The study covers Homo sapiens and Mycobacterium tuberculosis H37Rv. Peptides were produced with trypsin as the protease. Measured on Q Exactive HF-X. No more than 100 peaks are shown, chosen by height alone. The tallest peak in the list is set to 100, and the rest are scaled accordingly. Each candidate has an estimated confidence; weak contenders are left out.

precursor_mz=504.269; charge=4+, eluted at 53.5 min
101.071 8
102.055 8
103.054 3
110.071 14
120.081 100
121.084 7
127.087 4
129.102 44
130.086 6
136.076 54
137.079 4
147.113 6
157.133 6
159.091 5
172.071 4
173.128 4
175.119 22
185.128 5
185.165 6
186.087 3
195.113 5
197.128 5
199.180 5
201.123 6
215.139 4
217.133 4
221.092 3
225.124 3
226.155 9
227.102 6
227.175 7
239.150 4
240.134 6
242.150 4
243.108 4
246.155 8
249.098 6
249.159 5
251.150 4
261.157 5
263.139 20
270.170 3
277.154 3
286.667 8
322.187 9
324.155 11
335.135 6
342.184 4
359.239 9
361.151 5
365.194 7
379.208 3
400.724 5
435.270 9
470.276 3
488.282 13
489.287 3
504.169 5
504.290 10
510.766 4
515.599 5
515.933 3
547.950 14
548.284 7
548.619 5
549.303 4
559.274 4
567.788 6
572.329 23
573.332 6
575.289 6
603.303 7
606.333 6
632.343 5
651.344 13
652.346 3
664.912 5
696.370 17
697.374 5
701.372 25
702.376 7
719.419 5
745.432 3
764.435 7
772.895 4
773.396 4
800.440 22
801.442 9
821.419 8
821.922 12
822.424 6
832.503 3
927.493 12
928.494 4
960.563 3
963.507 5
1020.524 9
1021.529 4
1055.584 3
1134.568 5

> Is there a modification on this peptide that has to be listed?
No modifications to list.

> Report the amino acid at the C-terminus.
That is arginine (R).

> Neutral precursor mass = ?
Take the m/z, subtract 1.00728, multiply what remains by 4, and you get 2013.047 Da.

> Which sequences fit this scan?
FPKPPEIANGYVEHLFR
Estimated probability: 0.99
Could also be: none

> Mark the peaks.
{"102.06": "immonium E", "110.07": "immonium H", "120.08": "immonium F", "121.08": "immonium F isotope", "136.08": "immonium Y", "137.08": "immonium Y isotope", "157.13": "int. IA-CO", "172.07": "int. NG", "175.12": "y1", "185.13": "int. IA", "186.09": "int. AN", "195.11": "int. PP", "217.13": "a2", "221.09": "int. GY", "226.16": "int. PK", "227.10": "int. PE", "243.11": "int. ANG", "251.15": "int. HL", "261.16": "int. LF", "263.14": "int. YV", "286.67": "y4++", "322.19": "y2", "324.16": "int. PPE", "335.14": "int. NGY", "342.18": "y5-H2O++", "400.72": "y6++", "435.27": "y3", "470.28": "b4", "510.77": "y8++", "515.60": "y13+++", "515.93": "y13+++ isotope", "547.95": "y14+++", "548.28": "y14+++ isotope", "548.62": "y14+++ 2nd isotope", "549.30": "int. PKPPE", "559.27": "y9-NH3++", "567.79": "y9++", "572.33": "y4", "573.33": "y4 isotope", "603.30": "y10++", "696.37": "b6", "697.37": "b6 isotope", "701.37": "y5", "702.38": "y5 isotope", "772.90": "y13++", "773.40": "y13++ isotope", "800.44": "y6", "801.44": "y6 isotope", "821.42": "y14++", "821.92": "y14++ isotope", "822.42": "y14++ 2nd isotope", "963.51": "y7", "1020.52": "y8", "1021.53": "y8 isotope", "1134.57": "y9"}

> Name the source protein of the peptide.
Haptoglobin-related protein (HPR, P00739, Homo sapiens), residues 34 to 50.

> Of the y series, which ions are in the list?
y1, y2, y3, y4, y5, y6, y7, y8, y9, y10, y13 and y14.

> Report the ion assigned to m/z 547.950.
At m/z 547.950 the ion is y14+++, which denotes the last 14 residues (PPEIANGYVEHLFR), charge 3+.

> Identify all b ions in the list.
b4 and b6.